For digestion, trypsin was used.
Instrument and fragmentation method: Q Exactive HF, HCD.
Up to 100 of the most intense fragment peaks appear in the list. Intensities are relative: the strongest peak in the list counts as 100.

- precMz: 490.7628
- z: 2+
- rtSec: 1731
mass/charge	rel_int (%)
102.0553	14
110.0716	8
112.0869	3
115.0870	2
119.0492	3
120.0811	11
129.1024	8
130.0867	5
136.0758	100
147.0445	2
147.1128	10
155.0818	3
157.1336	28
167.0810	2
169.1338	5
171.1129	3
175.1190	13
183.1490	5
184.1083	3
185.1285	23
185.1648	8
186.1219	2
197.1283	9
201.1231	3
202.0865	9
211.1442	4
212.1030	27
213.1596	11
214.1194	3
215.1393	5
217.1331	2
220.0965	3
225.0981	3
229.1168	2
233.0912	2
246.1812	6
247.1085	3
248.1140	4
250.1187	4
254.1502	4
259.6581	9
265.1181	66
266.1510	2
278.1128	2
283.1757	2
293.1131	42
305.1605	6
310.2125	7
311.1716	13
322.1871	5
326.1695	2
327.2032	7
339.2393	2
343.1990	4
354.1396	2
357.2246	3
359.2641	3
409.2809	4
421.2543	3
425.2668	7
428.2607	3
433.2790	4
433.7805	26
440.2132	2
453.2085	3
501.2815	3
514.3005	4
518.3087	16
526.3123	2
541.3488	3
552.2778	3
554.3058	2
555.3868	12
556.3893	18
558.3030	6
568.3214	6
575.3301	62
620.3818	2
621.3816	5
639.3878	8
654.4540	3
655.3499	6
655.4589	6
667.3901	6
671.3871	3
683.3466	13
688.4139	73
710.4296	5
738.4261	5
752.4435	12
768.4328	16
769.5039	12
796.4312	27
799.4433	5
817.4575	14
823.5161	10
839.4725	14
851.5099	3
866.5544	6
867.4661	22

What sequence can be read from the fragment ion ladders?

From precursor m/z 490.7628 and charge 2+, the neutral mass comes to 979.511 Da.

The y ions, taken from the C-terminus, build up from water plus a proton (19.018):
y1 175.1190: +156.1012 = R
y2 322.1871: +147.0681 = F
y3 421.2543: +99.0672 = V
y4 518.3087: +97.0544 = P
y5 575.3301: +57.0214 = G
y6 688.4139: +113.0838 = L/I
y7 817.4575: +129.0436 = E
The last y ion falls 163.06 short of MH+, which corresponds to Y

The spectrum is assigned to YEIGPVFR, calculated mass 979.513 Da. These steps cannot tell L from I.

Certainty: 99%
Fragment ions: E immonium (102.0553), R-NH3 immonium (112.0869), F immonium (120.0811), Y immonium (136.0758), GP internal (155.0818), PV-CO internal (169.1338), IG internal (171.1129), y1 (175.1190), PV internal (197.1283), GPV internal (254.1502), y4^2+ (259.6581), a2 (265.1181), b2 (293.1131), y2-NH3 (305.1605), y2 (322.1871), y3 (421.2543), y4-NH3 (501.2815), y4 (518.3087), y5-NH3 (558.3030), y5 (575.3301), y6-NH3 (671.3871), y6 (688.4139), y7-H2O (799.4433), y7 (817.4575)